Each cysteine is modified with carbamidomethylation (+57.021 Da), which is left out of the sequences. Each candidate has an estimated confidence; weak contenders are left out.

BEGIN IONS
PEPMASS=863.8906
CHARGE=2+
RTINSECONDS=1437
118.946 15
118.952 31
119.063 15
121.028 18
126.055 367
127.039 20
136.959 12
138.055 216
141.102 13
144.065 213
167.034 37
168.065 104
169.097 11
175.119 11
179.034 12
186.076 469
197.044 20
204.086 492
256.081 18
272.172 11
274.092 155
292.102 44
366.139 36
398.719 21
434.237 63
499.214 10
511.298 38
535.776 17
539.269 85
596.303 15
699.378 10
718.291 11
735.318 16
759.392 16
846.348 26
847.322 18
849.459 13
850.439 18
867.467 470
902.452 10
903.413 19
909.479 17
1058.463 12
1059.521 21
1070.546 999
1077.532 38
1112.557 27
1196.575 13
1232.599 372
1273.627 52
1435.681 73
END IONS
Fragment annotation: 138.06 HexNAc fragment, 141.10 a2, 144.07 HexNAc fragment, 168.07 HexNAc-2H2O, 169.10 b2, 175.12 y1, 186.08 HexNAc-H2O, 204.09 HexNAc, 272.17 y2, 274.09 NeuAc-H2O, 292.10 NeuAc, 366.14 HexHexNAc, 398.72 y8^2, 434.24 Y0^2, 511.30 y5, 535.78 Y1^2, 596.30 b7, 699.38 y7, 867.47 Y0, 1070.55 Y1
Peptide call: APSTPAAPR with O-linked sugar of composition HexNAc2Hex1NeuAc1 (+859.307 Da) (unlocalised)
Certainty: 90%

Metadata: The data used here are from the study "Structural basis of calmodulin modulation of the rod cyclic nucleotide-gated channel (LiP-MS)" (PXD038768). Sampled organism(s): Bos taurus. Conditions of this sample: material: rod outer segment membranes. Enzyme used for proteolysis: trypsin. Acquisition details: instrument Orbitrap Exploris 480, fragmentation HCD.